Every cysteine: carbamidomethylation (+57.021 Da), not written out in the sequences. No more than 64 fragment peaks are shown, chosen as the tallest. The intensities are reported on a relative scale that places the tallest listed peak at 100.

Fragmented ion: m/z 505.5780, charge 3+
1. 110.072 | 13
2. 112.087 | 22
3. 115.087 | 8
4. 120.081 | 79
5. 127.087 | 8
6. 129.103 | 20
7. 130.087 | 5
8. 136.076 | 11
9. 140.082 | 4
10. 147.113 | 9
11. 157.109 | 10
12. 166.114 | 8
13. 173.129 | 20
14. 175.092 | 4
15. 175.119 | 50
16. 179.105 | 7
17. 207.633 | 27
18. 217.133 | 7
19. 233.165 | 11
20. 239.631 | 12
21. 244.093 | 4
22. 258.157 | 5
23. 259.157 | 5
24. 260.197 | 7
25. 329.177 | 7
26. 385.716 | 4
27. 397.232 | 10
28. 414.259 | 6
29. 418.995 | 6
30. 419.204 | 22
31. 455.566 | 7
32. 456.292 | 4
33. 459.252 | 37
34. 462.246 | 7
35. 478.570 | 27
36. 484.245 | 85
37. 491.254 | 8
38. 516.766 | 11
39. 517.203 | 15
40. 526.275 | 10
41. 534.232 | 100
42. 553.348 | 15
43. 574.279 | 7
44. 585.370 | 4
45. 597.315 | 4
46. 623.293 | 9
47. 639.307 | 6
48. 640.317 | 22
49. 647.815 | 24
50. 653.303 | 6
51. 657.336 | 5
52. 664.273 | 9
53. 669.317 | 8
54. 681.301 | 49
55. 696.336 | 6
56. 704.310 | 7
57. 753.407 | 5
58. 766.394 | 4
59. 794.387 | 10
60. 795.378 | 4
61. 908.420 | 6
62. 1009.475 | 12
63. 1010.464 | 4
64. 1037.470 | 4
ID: RFDDFLNEM[Oxidation]RR
How sure: 99%
Modified residues: oxidation on M9; Elemental formula: C64H99N21O20S; Monoisotopic mass: 1513.7096 Da; Mass error: +1.7 ppm; Explained intensity: 62%; Order not fixed by the main ion series: R1-D3
Interpreted peaks:
m/z 112.087: imm(R-NH3)
m/z 120.081: imm(F)
m/z 157.109: y1-H2O
m/z 166.114: y2²⁺
m/z 175.119: y1
m/z 207.633: y3-CH4SO²⁺
m/z 239.631: y3²⁺
m/z 414.259: y3-CH4SO
m/z 419.204: b3
m/z 459.252: y7-CH4SO²⁺
m/z 484.245: precursor-CH4SO³⁺
m/z 491.254: y7²⁺
m/z 517.203: b4-NH3
m/z 534.232: b4
m/z 653.303: a5
m/z 664.273: b5-NH3
m/z 681.301: b5
m/z 704.310: y5-NH3
m/z 766.394: a6
m/z 794.387: b6
m/z 908.420: b7
m/z 1009.475: a8
m/z 1037.470: b8

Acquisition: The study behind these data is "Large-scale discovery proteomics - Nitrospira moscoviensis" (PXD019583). The specimen is from Nitrospira moscoviensis. The sample: strain: M-1; genome: NZ_CP011801.1; material: cells; medium: NOB mineral salts medium with nitrite; setting: membrane bioreactor, steady state; extract: membrane protein fraction (DDM solubilised). Cleavage enzyme: trypsin. Mass spectrometer used: Q Exactive.